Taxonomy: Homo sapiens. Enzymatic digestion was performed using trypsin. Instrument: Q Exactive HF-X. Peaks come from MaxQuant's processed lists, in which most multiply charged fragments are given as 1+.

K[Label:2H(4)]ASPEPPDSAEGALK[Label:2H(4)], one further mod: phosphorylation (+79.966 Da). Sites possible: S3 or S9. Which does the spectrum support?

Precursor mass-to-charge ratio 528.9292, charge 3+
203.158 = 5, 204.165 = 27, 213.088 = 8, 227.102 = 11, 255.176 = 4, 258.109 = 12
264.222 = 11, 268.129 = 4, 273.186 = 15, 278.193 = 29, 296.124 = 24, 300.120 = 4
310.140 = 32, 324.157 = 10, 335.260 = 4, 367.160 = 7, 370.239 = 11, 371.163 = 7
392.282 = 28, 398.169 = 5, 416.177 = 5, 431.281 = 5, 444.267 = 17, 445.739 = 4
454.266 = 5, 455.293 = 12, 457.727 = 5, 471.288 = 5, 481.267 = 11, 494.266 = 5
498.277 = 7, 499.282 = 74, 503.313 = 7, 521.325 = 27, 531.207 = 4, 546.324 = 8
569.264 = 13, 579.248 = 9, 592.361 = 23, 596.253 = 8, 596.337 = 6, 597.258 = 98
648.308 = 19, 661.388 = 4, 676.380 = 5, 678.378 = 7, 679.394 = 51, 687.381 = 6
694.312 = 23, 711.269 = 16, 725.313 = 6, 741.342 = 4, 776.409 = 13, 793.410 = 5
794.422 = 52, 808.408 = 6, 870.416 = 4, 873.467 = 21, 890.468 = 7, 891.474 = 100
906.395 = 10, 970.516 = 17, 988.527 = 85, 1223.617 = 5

With the modification at S3, the peptide reads K[Label:2H(4)]AS[Phospho]PEPPDSAEGALK[Label:2H(4)]. Checked against y8 at 794.422, y9 at 891.474 and y10 at 988.527: S3 fits, no fit for S9.

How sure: 0.99
Fragment ions: [(264.222, "y2 +LK[Label:2H(4)]"), (335.260, "y3 +A"), (392.282, "y4 +G"), (521.325, "y5 +E"), (592.361, "y6 +A"), (679.394, "y7 +S"), (794.422, "y8 +D"), (891.474, "y9 +P"), (988.527, "y10 +P"), (204.165, "b2 +K[Label:2H(4)]A"), (371.163, "b3 +S[Phospho]"), (597.258, "b5 +PE"), (694.312, "b6 +P"), (906.395, "b8 +PD"), (503.313, "y5-H2O"), (661.388, "y7-H2O"), (776.409, "y8-H2O"), (873.467, "y9-H2O"), (970.516, "y10-H2O"), (273.186, "b3-H3PO4"), (370.239, "b4-H3PO4"), (499.282, "b5-H3PO4"), (579.248, "b5-H2O"), (596.337, "b6-H3PO4"), (808.408, "b8-H3PO4"), (569.264, "a5"), (213.088, "PD internal"), (227.102, "PE internal"), (258.109, "AEG internal"), (300.120, "PDS internal"), (310.140, "PPD internal"), (324.157, "PEP internal")]